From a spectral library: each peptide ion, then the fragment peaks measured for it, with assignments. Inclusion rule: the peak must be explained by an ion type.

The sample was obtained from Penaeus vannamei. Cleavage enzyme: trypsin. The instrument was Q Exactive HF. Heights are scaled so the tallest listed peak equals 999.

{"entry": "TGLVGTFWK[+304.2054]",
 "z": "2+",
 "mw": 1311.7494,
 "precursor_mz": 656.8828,
 "mz": [159.076, 159.091, 272.160, 305.209, 451.315, 637.396, 784.463, 885.511, 924.520, 942.534, 1041.603],
 "intensity": [242, 105, 778, 210, 999, 478, 201, 96, 72, 355, 64],
 "ion": ["b2", "immonium W", "b3", "cleaved tag", "y1", "y2", "y3", "y4", "y5-H2O", "y5", "y6"]}
Certainty: almost certain, 99%

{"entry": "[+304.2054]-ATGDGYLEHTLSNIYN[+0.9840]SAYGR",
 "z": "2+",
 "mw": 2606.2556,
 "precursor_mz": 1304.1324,
 "mz": [110.071, 136.076, 158.092, 175.119, 215.115, 232.140, 348.252, 376.246, 378.177, 395.202, 459.284, 466.241, 477.295, 534.314, 535.257, 536.250, 553.272, 649.343, 668.298, 706.365, 831.361, 841.438, 869.427, 944.445, 954.515, 982.514, 1058.488, 1111.554, 1145.520, 1248.617, 1258.605, 1295.124, 1349.659, 1359.650, 1496.714, 1625.766, 1958.932, 2054.994],
 "intensity": [25, 37, 20, 65, 21, 41, 28, 256, 30, 36, 32, 44, 54, 27, 21, 20, 999, 277, 223, 46, 76, 58, 87, 37, 17, 59, 28, 96, 61, 41, 37, 50, 17, 55, 58, 23, 62, 53],
 "ion": ["immonium H", "immonium Y", "y1-NH3", "y1", "y2-NH3", "y2", "a1", "b1", "y3-NH3", "y3", "b2-H2O", "y4", "b2", "b3", "y5-H2O", "y5-NH3", "y5", "b4", "y6", "b5", "y7", "a6", "b6", "y8", "a7", "b7", "y9", "b8", "y10", "b9", "y11", "precursor-H2O++", "b10", "y12", "y13", "y14", "y17", "b16"]}
Certainty: almost certain, 99%

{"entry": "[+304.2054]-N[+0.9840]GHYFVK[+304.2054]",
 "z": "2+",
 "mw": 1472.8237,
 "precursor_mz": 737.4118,
 "mz": [110.071, 136.076, 389.194, 420.233, 451.312, 477.260, 550.384, 586.320, 614.313, 697.452, 777.373, 860.516, 924.446, 1023.506, 1054.600],
 "intensity": [798, 205, 136, 999, 904, 171, 172, 195, 416, 212, 281, 184, 317, 256, 250],
 "ion": ["immonium H", "immonium Y", "b4++", "b1", "y1", "b2", "y2", "a3", "b3", "y3", "b4", "y4", "b5", "b6", "y6"]}
Certainty: almost certain, 99%

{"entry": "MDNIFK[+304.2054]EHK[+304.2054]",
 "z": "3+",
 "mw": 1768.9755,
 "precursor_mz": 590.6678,
 "mz": [104.053, 110.071, 247.074, 294.691, 361.116, 451.315, 575.365, 588.375, 648.897, 717.427],
 "intensity": [146, 999, 116, 147, 238, 608, 104, 178, 193, 88],
 "ion": ["immonium M", "immonium H", "b2", "y2++", "b3", "y1", "y4++", "y2", "y5++", "y3"]}
Certainty: almost certain, 99%

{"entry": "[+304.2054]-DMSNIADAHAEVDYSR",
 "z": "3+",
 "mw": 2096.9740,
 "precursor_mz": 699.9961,
 "mz": [110.071, 136.075, 175.119, 299.170, 420.235, 425.211, 488.728, 540.239, 551.274, 638.305, 639.308, 752.349, 768.348, 839.386, 865.436, 976.445, 1051.507, 1122.530],
 "intensity": [999, 206, 442, 86, 300, 346, 123, 94, 104, 108, 140, 424, 241, 516, 136, 124, 236, 150],
 "ion": ["immonium H", "immonium Y", "y1", "internal NIA", "b1", "y3", "y8++", "y4", "b2", "b3", "y5", "b4", "y6", "y7", "b5", "y8", "b7", "b8"]}
Certainty: almost certain, 99%